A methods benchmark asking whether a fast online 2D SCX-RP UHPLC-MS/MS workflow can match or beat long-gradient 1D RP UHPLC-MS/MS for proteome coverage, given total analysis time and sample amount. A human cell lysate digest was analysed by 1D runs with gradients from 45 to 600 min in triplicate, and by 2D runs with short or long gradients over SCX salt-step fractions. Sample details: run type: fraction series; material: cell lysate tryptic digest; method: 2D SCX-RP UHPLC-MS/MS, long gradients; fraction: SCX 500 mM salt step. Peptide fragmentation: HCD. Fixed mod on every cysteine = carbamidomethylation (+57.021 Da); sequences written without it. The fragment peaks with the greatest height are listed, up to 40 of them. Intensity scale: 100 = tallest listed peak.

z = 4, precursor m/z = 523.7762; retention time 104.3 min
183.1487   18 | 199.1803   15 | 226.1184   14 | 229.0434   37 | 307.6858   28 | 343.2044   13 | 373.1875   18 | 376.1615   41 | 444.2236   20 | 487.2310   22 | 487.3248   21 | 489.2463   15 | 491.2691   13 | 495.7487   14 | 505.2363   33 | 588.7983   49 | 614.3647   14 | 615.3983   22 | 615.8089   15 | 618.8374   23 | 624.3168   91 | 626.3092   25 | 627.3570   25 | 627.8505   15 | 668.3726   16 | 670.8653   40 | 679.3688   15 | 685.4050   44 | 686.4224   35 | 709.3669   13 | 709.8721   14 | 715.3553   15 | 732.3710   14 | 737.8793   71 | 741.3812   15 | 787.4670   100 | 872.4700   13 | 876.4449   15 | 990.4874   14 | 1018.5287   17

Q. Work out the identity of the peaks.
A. y3 = 376.1615, y4 = 489.2463, y5 = 626.3092, y7 = 876.4449, y8 = 990.4874, y8++ = 495.7487, y10++ = 588.7983, y11++ = 624.3168, y13++ = 709.3669, y14++ = 737.8793, b5 = 505.2363, b8 = 732.3710, y11-NH3++ = 615.8089, b5-H2O = 487.2310, y13++ isotope = 709.8721

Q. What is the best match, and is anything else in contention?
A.
  VGFNSLGGLASVNHLHLHGY [99%]
Apparently also in the isolation window: KLPFQAVTAQLAGVK, charge 3, m/z 524.32; its peaks: y5 = 487.3248, b5 = 614.3647, b6 = 685.4050, y7 = 686.4224, y8 = 787.4670